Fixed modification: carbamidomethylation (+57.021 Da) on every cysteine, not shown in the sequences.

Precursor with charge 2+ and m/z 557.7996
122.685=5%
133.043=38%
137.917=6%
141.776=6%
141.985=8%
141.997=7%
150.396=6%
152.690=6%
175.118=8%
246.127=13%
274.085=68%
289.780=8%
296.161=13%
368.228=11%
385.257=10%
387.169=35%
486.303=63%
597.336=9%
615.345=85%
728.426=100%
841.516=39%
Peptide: (+42.01)-ACLLETPIR - 99%
Modified residues: acetylation on the N-terminus
Molecular formula: C48H83N13O15S
Share of listed intensity explained: 86%
Bond coverage: 6 of 8
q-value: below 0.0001
Organism: Homo sapiens
Observed mass: 1113.585 Da
Ions assigned: 133.043 immonium C(cam), 175.118 y(1), 274.085 b(2), 368.228 y(3)-NH3, 385.257 y(3), 387.169 b(3), 486.303 y(4), 597.336 y(5)-H2O, 615.345 y(5), 728.426 y(6), 841.516 y(7)

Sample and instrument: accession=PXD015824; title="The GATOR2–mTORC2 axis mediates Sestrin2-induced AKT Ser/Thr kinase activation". The material is from Homo sapiens. Protease used: trypsin. The spectra come from Orbitrap Fusion, and fragmentation was by HCD.